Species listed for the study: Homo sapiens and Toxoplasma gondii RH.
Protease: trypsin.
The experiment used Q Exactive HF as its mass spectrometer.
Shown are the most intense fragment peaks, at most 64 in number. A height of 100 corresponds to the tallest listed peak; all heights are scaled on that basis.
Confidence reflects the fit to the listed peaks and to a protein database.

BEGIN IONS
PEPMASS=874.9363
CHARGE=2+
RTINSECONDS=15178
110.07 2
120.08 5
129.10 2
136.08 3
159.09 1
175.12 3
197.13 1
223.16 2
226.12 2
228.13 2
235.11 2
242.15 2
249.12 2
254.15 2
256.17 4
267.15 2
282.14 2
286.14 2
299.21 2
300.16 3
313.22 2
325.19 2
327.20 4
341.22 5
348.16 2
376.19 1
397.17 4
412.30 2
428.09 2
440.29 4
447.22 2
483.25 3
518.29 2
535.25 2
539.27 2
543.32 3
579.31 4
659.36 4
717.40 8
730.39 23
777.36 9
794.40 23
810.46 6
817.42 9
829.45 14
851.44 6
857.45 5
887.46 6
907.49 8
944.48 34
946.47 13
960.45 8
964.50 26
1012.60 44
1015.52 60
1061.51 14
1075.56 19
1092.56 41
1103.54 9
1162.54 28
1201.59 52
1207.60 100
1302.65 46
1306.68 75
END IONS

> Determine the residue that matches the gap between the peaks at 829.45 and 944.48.
Subtraction gives 115.03, which matches the residue mass of aspartate (D) (115.03).

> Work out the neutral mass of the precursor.
The m/z less the proton mass (1.00728), all multiplied by 2, is 1747.858 Da.

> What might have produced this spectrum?
ADLFTWADVAELNAGR, probability 99%

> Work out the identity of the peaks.
120.08 immonium F; 159.09 immonium W; 175.12 y_1; 282.14 b_3-H2O; 300.16 b_3; 376.19 int. DLF; 447.22 b_4; 659.36 y_6; 730.39 y_7; 829.45 y_8; 944.48 y_9; 1015.52 y_10; 1201.59 y_11; 1302.65 y_12
Probably co-isolated: VVGALVDQGIFEELTR (2+), giving 256.17 b_3; 327.20 b_4; 440.29 b_5; 518.29 y_4; 907.49 y_7; 1207.60 y_10